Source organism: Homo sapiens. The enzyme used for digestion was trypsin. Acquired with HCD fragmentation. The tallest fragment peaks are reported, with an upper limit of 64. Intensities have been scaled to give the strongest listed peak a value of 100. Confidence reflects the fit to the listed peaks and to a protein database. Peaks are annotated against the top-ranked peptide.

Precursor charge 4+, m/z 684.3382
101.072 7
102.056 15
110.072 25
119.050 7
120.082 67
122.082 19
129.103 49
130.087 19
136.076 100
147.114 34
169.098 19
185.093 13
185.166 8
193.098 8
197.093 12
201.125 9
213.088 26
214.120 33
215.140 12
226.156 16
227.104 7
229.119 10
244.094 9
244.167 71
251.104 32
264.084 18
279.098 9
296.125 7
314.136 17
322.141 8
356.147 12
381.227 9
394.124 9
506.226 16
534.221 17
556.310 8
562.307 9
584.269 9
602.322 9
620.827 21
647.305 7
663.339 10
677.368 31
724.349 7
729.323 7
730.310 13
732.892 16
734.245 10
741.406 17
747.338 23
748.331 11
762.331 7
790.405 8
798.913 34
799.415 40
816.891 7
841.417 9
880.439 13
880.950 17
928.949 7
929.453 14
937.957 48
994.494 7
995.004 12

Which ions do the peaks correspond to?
{"136.076": "imm. Y", "244.167": "y(2)", "120.082": "imm. F", "129.103": "y(1)-H2O", "937.957": "y(15)²⁺", "799.415": "y(13)²⁺ isotope", "147.114": "y(1)", "798.913": "y(13)²⁺", "214.120": "b(2)", "251.104": "N[Deamidated]Y-CO internal", "677.368": "y(11)²⁺", "213.088": "PD internal", "110.072": "imm. H", "747.338": "b(7)", "620.827": "y(10)²⁺", "130.087": "y(1)-NH3", "741.406": "y(12)²⁺", "534.221": "PDTGY internal", "314.136": "PDT internal", "226.156": "y(2)-H2O", "732.892": "y(12)-NH3²⁺", "102.056": "imm. E", "929.453": "y(15)-NH3²⁺", "880.439": "y(14)²⁺", "730.310": "b(7)-NH3", "185.093": "PD-CO internal", "197.093": "b(2)-NH3", "995.004": "y(16)²⁺ isotope", "663.339": "y(16)³⁺", "229.119": "IN[Deamidated] internal", "394.124": "N[Deamidated]YD internal", "201.125": "IN[Deamidated]-CO internal", "381.227": "y(3)", "279.098": "N[Deamidated]Y internal", "584.269": "b(6)", "244.094": "DQ internal", "556.310": "y(9)²⁺", "322.141": "TGY internal", "790.405": "y(13)-NH3²⁺", "994.494": "y(16)²⁺", "296.125": "PDT-H2O internal", "101.072": "imm. Q", "647.305": "PDTGYI internal", "729.323": "b(7)-H2O", "928.949": "y(15)-H2O²⁺"}

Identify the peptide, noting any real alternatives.
VNPDTGYIN[Deamidated]YDQLEENARLFHPK
Match confidence: 98%

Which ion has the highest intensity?
Ion imm. Y is the peak at m/z 136.076: the immonium ion of tyrosine.

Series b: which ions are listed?
b2, b6 and b7.

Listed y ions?
y1, y2, y3, y9, y10, y11, y12, y13, y14, y15 and y16.

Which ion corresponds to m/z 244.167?
Ion y(2) is the peak at m/z 244.167: the last 2 residues (PK), charge 1+.